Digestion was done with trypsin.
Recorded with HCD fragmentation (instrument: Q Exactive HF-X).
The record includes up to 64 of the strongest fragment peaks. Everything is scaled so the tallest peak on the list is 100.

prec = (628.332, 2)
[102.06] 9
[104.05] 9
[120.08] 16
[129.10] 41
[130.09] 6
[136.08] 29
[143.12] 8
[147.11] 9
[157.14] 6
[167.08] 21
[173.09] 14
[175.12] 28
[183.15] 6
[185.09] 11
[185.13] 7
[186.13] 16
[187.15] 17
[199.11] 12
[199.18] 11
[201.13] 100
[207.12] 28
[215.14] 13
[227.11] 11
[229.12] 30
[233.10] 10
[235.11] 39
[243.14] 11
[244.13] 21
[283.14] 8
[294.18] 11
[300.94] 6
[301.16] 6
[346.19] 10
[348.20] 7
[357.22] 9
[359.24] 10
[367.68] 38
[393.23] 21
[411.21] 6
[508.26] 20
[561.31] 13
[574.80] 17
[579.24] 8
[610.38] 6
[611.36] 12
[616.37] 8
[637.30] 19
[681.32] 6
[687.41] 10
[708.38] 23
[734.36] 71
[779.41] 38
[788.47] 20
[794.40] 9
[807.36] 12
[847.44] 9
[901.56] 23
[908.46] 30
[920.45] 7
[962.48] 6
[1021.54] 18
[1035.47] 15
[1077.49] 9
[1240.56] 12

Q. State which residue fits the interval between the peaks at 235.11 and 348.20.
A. The spacing of 113.09 matches leucine or isoleucine (L/I), whose residue mass is 113.08.

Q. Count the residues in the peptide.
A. Residues: 11.

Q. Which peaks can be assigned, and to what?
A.
imm(E)	102.06
imm(F)	120.08
imm(Y)	136.08
y1	175.12
a2	207.12
b2	235.11
b3	348.20
y3	359.24
y5	561.31
y6	708.38
y7	779.41
y8	908.46
y9	1021.54

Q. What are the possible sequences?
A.
1) YALEAFSDALR, probability 90%
Further peaks fit a co-eluting peptide: DILDGKYDDLPEDAFR [z=3] - b2 229.12, y3 393.23, y4 508.26, y5 637.30, y6 734.36, y7 847.44, b8 920.45, y8 962.48, b9 1035.47, y10 1240.56